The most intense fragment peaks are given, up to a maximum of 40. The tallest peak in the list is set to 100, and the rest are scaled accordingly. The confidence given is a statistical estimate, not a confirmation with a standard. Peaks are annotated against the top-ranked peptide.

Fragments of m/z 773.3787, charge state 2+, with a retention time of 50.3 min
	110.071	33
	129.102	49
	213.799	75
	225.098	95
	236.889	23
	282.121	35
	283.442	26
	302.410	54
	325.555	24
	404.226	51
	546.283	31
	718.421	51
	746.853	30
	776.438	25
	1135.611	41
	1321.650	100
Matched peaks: 110.071 = imm(H); 225.098 = b2; 282.121 = b3; 404.226 = y3-NH3; 718.421 = y6; 1135.611 = y10; 1321.650 = y12
Proposed sequence: SHGESMAQPLSVFR [fairly confident]
Modifications: none
Calculated mass: 1544.7406 Da
Precursor mass error: +1.5 ppm
Bond coverage: 4 of 13
Protein: Cartilage acidic protein 1 (CRTAC1, Q9NQ79)
Species: Homo sapiens
Order not fixed by the main ion series: S1-H2, S5-Q8, P9-R14

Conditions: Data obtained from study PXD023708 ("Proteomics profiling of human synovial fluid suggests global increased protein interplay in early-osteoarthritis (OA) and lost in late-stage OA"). Sample: Homo sapiens. Conditions of this sample: material: synovial fluid; clinical group: knee osteoarthritis. Proteolytic enzyme: trypsin. Acquired on Q Exactive HF-X with HCD.